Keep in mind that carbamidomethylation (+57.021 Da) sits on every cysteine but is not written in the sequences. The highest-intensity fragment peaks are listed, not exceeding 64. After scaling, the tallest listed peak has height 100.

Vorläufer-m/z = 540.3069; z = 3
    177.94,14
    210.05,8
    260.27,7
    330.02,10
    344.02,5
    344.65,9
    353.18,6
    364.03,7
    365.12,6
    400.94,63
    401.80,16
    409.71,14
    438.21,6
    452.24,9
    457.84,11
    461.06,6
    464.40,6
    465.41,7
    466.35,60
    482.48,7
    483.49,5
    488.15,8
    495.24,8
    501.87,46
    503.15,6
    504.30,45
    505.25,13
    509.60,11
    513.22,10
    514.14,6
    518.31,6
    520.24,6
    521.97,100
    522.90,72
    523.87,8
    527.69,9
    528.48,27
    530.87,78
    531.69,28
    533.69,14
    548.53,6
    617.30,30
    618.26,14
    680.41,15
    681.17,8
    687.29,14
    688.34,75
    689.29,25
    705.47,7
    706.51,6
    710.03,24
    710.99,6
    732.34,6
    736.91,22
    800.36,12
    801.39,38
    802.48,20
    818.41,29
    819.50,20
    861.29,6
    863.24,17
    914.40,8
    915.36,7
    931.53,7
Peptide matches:
1. VTFAQASLIAEDLLK: high
Mods: none
Molecular formula: C74H123N17O23
Theoretical neutral mass: 1617.8978 Da
Precursor mass error: +0.7 ppm
Share of listed intensity explained: 44%
Backbone bonds with an ion: 9 of 14
Protein: F-ATPase gamma subunit (CHLRE_15g635850v5, A0A2K3CWG2)
Organism: Chlamydomonas reinhardtii
Neutral mass: 1617.899 Da
Stretches of unproven order: V1-T2, F3-A4, Q5-S7, D12-L13
Ions assigned: 210.05 b4^2+, 260.27 y2, 353.18 b7^2+, 400.94 b8-H2O^2+ or y7^2+, 409.71 b8^2+, 457.84 y8^2+, 466.35 b9^2+, 488.15 y4, 501.87 b10^2+, 617.30 y5, 680.41 b13^2+, 687.29 b7-H2O, 688.34 y6, 689.29 y6 iso1, 710.03 y13^2+, 736.91 b14^2+, 800.36 b8-H2O, 801.39 y7, 802.48 y7 iso1, 818.41 b8, 931.53 b9

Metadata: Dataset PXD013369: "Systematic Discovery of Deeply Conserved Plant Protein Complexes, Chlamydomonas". The sample under study is from Chlamydomonas reinhardtii. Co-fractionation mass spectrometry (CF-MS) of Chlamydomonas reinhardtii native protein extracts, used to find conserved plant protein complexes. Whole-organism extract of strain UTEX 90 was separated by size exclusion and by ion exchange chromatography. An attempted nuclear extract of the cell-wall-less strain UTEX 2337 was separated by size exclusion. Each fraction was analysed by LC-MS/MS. Protein digestion was performed with trypsin. The fragment scans are low resolution (about ±0.5 m/z).